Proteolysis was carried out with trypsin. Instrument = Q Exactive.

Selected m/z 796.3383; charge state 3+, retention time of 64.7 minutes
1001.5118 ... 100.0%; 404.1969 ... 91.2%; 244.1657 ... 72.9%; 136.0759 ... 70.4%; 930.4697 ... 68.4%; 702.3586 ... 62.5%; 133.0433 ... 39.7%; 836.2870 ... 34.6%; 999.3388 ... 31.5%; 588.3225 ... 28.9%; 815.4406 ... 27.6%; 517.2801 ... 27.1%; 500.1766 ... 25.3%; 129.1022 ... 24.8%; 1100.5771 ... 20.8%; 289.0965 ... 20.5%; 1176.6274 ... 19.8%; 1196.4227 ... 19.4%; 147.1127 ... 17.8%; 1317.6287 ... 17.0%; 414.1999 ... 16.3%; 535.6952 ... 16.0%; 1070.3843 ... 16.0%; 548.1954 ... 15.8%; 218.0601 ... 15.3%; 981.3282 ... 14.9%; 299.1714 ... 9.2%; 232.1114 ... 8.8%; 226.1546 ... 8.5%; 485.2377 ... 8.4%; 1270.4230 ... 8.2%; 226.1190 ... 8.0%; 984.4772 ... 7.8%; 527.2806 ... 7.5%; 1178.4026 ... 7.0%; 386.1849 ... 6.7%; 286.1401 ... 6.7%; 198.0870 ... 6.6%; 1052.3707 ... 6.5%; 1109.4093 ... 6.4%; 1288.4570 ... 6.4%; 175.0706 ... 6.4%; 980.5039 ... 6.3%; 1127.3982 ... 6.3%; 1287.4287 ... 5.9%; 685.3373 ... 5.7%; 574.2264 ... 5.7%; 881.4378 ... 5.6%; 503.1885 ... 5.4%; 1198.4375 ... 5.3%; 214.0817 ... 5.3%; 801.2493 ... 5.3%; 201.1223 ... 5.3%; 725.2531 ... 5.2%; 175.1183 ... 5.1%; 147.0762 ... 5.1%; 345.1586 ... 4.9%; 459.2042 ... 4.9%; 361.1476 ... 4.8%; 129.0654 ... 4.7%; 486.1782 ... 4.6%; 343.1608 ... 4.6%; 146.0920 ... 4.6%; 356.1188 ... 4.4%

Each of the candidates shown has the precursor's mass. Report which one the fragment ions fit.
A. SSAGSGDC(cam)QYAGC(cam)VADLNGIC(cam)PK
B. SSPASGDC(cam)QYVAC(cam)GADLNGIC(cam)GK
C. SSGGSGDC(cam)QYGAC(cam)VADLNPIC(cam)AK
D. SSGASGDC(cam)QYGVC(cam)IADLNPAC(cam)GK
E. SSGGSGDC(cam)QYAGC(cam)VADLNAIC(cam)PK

The answer is SSGGSGDC(cam)QYAGC(cam)VADLNAIC(cam)PK, option E.

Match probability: 99%
Assigned peaks: y1 (147.1127) | y2 (244.1657) | y3 (404.1969) | y4 (517.2801) | y5 (588.3225) | y6 (702.3586) | y7 (815.4406) | y8 (930.4697) | y9 (1001.5118) | y10 (1100.5771) | y12 (1317.6287) | b2 (175.0706) | b7 (548.1954) | b9 (836.2870) | b10 (999.3388) | b11 (1070.3843) | b12 (1127.3982) | b13 (1287.4287) | y1-H2O (129.1022) | y2-H2O (226.1546) | y3-H2O (386.1849) | y6-NH3 (685.3373) | y9-NH3 (984.4772) | b3-H2O (214.0817) | b10-H2O (981.3282) | b11-H2O (1052.3707) | b12-H2O (1109.4093) | b13-NH3 (1270.4230) | a2 (147.0762) | internal AG (129.0654) | internal GC(cam) (218.0601) | internal VAD (286.1401) | internal C(cam)Q (289.0965) | internal LNA (299.1714) | internal DLN (343.1608) | internal AIC(cam) (345.1586) | internal ADLN (414.1999) | internal NAIC(cam) (459.2042) | C(cam) immonium (133.0433) | Y immonium (136.0759)